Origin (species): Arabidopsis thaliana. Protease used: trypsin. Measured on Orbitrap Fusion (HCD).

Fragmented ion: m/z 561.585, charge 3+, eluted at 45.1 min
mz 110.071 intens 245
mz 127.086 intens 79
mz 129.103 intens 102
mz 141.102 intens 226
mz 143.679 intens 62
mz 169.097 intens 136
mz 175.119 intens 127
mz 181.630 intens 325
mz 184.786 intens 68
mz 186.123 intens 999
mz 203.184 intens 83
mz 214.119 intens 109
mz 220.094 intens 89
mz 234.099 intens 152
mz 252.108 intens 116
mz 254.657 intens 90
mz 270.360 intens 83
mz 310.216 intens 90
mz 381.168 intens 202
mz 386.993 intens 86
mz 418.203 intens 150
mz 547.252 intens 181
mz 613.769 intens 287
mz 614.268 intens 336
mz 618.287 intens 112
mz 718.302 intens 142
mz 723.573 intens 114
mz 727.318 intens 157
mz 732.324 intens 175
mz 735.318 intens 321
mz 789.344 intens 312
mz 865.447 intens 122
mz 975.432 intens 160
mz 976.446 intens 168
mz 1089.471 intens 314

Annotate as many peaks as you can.
y1 +R (175.119); y3 +NE (418.203); y4 +E (547.252); y5 +A (618.287); y6 +N (732.324); y7 +G (789.344); y8 +W (975.432); y9 +N (1089.471); y10^2+ +H (613.769); y12^2+ +GW (735.318); b2 +NV (214.119); a2 (186.123); int HN (252.108); int GWH (381.168); imm(H) (110.071); y10^2+ M+1 (614.268)

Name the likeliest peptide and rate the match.
NVGWHNWGNAENER
Posterior probability: 0.99

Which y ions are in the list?
y1, y3, y4, y5, y6, y7, y8, y9, y10 and y12.

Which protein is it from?
Pectinesterase 31 (PME31, Q9LVQ0), residues 243 to 256; it is shared, with other genes numbering 1.

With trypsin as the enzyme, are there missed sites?
Zero missed sites.